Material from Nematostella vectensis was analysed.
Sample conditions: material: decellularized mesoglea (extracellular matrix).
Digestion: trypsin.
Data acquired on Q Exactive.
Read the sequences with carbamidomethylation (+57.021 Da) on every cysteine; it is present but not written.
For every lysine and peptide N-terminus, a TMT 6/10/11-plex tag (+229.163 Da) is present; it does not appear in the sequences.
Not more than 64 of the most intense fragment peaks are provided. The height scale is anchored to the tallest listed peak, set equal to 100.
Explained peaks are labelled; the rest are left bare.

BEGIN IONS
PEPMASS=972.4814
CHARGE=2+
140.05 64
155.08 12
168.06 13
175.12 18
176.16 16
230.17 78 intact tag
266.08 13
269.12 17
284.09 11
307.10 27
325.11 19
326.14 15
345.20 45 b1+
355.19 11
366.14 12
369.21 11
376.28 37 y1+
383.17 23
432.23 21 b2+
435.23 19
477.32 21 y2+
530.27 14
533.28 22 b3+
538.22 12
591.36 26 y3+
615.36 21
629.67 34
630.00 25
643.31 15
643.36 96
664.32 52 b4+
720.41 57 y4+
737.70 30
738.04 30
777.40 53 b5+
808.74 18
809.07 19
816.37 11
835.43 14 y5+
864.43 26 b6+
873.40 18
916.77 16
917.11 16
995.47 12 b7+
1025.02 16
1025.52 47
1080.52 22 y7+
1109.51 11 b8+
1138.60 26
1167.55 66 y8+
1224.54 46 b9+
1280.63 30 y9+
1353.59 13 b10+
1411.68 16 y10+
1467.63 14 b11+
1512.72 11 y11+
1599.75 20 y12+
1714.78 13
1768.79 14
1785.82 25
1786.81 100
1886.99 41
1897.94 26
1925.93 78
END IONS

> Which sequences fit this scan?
{"DSTMLSMNDENTK": "99%"}

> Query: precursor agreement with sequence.
Against the calculated m/z of 972.4764, the error is +5.2 ppm.

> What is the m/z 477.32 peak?
m/z 477.32 corresponds to y2+, i.e. the last 2 residues (TK), charge 1+.

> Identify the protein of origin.
La-related protein 6 (NEMVEDRAFT_v1g240405, A7RSK2), residues 142 to 154.

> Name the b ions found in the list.
b1, b2, b3, b4, b5, b6, b7, b8, b9, b10 and b11.